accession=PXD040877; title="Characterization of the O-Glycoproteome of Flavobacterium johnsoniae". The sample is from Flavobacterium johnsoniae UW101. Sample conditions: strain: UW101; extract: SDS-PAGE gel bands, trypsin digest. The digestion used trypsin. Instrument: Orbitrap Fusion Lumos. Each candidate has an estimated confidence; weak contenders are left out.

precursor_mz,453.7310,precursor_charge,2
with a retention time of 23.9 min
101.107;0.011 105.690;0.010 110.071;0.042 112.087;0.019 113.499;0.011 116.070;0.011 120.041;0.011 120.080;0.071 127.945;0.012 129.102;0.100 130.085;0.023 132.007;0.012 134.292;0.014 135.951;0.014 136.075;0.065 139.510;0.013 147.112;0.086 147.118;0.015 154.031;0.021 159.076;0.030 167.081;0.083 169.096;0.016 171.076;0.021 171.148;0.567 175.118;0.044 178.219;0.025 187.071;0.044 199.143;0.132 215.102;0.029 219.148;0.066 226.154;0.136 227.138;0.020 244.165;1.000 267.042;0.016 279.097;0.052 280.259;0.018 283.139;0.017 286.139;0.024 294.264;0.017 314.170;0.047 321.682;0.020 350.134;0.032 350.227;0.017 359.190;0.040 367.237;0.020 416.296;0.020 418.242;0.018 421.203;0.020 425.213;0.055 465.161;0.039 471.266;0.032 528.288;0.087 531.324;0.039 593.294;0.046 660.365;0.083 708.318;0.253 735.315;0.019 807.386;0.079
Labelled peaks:
147.112 y1 +K
244.165 y2 +P
359.190 y3 +D
593.294 y5 +AY
708.318 y6 +D
807.386 y7 +V
199.143 b2 +VV
314.170 b3 +D
129.102 y1-H2O
130.085 y1-NH3
226.154 y2-H2O
227.138 y2-NH3
171.148 a2
159.076 DA-CO internal
187.071 DA internal
215.102 VD internal
279.097 YD internal
286.139 VDA internal
350.134 DAY internal
465.161 DAYD internal
101.107 K immonium
136.075 Y immonium
Plausible peptides: {"VVDAYDPK": "almost certain, 99%"}
Calculated mass: 905.4494 Da
Error: -2.2 ppm
Intensity explained: 74%
Cleavages seen: 6 of 7
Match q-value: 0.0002
Measured neutral mass: 905.447 Da